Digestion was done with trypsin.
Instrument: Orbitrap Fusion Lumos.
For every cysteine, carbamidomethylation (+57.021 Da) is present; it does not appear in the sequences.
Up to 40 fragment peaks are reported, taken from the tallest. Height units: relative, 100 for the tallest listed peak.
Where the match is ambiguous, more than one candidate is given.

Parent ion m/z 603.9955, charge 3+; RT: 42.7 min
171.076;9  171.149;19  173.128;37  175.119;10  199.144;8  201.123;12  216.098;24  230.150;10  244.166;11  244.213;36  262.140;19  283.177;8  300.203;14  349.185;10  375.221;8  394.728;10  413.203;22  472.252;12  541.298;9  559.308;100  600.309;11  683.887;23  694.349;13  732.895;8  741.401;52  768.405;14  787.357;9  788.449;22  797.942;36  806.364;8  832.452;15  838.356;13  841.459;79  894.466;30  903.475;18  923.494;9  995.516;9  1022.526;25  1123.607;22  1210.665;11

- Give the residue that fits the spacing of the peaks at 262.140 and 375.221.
  The peaks are 113.081 apart, matching leucine or isoleucine (L/I) with residue mass 113.084.

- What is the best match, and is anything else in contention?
  GASIDRPPIDTKPSLDK
Confidence: 0.99
Other possibilities: none found

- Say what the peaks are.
  173.128 internal SI-CO, 201.123 internal SI, 216.098 b3, 230.150 internal TK, 262.140 y2, 349.185 b7++, 375.221 y3, 394.728 y7++, 413.203 internal PSLD, 472.252 internal SIDR, 541.298 y5-H2O, 559.308 y5, 600.309 b6, 683.887 y12++, 741.401 y13++, 788.449 y7, 797.942 y14++, 841.459 y15++, 903.475 y8, 1022.526 b10, 1210.665 y11

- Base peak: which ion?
  Peak m/z 559.308 -> y5: the last 5 residues (PSLDK), charge 1+.